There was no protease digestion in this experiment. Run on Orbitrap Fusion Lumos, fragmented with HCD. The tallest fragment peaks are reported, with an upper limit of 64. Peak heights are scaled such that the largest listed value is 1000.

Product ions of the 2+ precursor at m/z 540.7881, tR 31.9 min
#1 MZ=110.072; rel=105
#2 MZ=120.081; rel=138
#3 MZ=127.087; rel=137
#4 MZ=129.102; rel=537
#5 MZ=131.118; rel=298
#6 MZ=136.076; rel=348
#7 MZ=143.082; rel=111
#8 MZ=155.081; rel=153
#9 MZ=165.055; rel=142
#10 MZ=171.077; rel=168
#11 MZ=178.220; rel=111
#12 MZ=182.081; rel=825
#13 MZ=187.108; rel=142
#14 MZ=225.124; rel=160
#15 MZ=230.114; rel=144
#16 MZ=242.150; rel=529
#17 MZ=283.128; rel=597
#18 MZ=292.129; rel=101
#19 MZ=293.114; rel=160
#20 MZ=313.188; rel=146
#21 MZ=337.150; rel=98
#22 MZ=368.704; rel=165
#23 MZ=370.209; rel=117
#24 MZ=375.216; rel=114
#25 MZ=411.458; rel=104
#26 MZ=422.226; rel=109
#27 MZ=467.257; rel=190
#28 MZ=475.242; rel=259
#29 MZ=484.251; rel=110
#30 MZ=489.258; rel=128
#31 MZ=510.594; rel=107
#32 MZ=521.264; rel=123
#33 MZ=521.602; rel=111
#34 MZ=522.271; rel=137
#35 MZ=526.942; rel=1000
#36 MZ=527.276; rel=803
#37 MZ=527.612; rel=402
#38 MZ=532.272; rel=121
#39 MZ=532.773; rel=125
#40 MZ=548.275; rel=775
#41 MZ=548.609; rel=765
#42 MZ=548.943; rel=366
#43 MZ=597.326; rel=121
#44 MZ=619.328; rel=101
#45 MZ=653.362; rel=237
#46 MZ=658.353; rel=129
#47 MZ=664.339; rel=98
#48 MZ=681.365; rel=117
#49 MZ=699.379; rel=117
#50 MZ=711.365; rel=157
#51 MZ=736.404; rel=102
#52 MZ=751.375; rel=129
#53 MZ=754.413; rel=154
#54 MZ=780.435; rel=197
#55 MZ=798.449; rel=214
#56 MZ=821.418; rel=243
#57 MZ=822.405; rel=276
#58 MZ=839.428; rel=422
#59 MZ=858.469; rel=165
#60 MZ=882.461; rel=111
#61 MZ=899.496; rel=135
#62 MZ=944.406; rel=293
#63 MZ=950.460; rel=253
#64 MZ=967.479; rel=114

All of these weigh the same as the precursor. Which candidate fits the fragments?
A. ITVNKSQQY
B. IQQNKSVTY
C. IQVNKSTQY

Answer: B (IQQNKSVTY). Count the b and y ions that match: 4 for A, 12 for B and 6 for C.

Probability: 99%
Marked peaks:
* 136.076 = Imm-Y
* 182.081 = y1
* 225.124 = b2-NH3
* 242.150 = b2
* 283.128 = y2
* 370.209 = b3
* 475.242 = y8-H2O(2+)
* 484.251 = b4
* 532.272 = prec-NH3(2+)
* 532.773 = prec-NH3(2+) M+1
* 597.326 = y5
* 681.365 = b6-H2O
* 699.379 = b6
* 711.365 = y6
* 780.435 = b7-H2O
* 798.449 = b7
* 821.418 = y7-H2O
* 822.405 = y7-NH3
* 839.428 = y7
* 882.461 = b8-NH3
* 899.496 = b8
* 950.460 = y8-NH3
* 967.479 = y8